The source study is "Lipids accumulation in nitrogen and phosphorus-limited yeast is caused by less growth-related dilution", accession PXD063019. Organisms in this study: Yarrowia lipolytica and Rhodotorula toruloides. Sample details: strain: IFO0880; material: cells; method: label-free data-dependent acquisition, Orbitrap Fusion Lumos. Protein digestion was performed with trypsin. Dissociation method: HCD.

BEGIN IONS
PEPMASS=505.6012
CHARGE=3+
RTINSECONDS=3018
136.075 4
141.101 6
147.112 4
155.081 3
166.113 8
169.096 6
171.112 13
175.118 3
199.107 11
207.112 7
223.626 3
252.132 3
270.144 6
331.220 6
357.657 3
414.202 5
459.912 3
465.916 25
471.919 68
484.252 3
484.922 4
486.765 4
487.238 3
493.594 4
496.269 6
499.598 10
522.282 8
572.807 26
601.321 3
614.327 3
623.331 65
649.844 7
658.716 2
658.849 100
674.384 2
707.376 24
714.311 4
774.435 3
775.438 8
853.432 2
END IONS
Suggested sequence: TPATTALNALDDRR [very high]
Modifications: none
Monoisotopic mass: 1513.7849 Da
Mass error: -2.0 ppm
Matched intensity: 79%
Backbone bonds with an ion: 9 of 13
Cleavage: one end was not made by the enzyme
Labelled peaks:
175.118  y1 +R
331.220  y2 +R
166.113  y2++
223.626  y3++ +D
486.765  y8++
522.282  y9++ +A
572.807  y10++ +T
623.331  y11++ +T
658.849  y12++ +A
707.376  y13++ +P
471.919  y13+++
199.107  b2 +TP
270.144  b3 +A
614.327  y11-H2O++
649.844  y12-H2O++
252.132  b3-H2O
171.112  a2
499.598  parent-H2O+++
141.101  int PA-CO
169.096  int PA